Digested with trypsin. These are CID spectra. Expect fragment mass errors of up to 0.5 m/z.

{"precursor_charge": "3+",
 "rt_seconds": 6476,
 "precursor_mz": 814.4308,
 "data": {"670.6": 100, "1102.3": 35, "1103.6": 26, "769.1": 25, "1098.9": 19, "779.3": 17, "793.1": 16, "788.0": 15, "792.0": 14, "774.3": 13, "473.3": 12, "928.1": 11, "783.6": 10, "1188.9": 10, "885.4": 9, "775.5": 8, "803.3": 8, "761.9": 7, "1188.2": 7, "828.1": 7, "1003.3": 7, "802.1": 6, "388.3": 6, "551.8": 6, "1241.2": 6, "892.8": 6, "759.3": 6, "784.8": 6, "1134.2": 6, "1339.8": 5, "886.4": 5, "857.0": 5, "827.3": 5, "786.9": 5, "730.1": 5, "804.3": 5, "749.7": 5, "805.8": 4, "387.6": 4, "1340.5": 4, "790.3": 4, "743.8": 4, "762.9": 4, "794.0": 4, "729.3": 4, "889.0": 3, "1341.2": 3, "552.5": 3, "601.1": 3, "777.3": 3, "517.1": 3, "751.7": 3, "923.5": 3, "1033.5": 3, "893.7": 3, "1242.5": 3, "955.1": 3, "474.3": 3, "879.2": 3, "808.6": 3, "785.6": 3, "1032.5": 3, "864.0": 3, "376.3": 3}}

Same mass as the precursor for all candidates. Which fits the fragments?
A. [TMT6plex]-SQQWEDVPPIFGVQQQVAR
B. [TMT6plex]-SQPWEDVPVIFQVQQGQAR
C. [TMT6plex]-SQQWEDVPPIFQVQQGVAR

The answer is A.

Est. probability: 99%
Fragment assignments:
ion	m/z
y4+	473.3
y4+ iso1	474.3
y5+	601.1
y12++	670.6
y6+	729.3
b4+	759.3
y14++	777.3
b11++	779.3
y8+	885.4
y8+ iso1	886.4
b6+	1003.3
y9+	1032.5
b17++	1098.9
b7+	1102.3
y11+	1242.5
y12+	1339.8